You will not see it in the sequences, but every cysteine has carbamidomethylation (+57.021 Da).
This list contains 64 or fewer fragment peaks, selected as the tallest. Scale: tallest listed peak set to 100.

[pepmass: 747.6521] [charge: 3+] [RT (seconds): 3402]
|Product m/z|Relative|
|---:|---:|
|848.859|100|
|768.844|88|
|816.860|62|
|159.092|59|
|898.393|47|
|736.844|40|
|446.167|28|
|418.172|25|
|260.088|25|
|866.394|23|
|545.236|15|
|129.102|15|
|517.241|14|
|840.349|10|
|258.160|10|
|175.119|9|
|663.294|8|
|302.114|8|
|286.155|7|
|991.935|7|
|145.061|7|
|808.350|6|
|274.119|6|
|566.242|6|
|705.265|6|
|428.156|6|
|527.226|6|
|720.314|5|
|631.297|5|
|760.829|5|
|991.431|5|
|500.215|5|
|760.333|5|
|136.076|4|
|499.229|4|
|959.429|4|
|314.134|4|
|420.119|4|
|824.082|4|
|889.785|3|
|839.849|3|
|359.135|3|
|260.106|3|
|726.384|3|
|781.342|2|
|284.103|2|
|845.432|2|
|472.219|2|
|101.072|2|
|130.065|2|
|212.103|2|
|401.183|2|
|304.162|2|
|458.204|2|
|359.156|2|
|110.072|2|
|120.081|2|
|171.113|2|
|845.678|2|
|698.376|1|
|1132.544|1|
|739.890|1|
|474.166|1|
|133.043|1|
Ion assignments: immonium F at 120.081 | immonium C(cam) at 133.043 | b2 at 145.061 | immonium W at 159.092 | y1 at 175.119 | PN internal at 212.103 | WV-CO internal at 258.160 | b3 at 260.088 | VC internal at 260.106 | DW-CO internal at 274.119 | WV internal at 286.155 | DW internal at 302.114 | GDW internal at 359.135 | DWV internal at 401.183 | a4 at 418.172 | b4-H2O at 428.156 | b4 at 446.167 | GDWV internal at 458.204 | a5 at 517.241 | b5-H2O at 527.226 | b5 at 545.236 | y11-CH4SO^2 at 631.297 | y11^2 at 663.294 | b6 at 705.265 | y12^2 at 720.314 | y13-CH4SO^2 at 736.844 | y13-NH3^2 at 760.333 | y13-NH3^2+i at 760.829 | y13^2 at 768.844 | y14-CH4SO^2 at 816.860 | y14-H2O^2 at 839.849 | y14-NH3^2 at 840.349 | y14^2 at 848.859 | y15-CH4SO^2 at 866.394 | y15^2 at 898.393 | y16-CH4SO^2 at 959.429 | y16^2 at 991.431 | y16^2+i at 991.935
Rank 1: SGDWVCPNPSCGNM(+15.99)NFARR [0.90]
Monoisotopic mass: 2239.9310 Da
Precursor error: +1.6 ppm
Observed mass: 2239.934 Da
Stretches of unproven order: S1-G2, P9-R18

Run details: The biological source of the sample is Homo sapiens. Sample details: strain: K562; material: nuclear fraction; extract: total protein; method: nanoLC-MS/MS Q Exactive Plus, data-dependent. Digestion of the proteins employed trypsin. MS2 fragmentation method: HCD.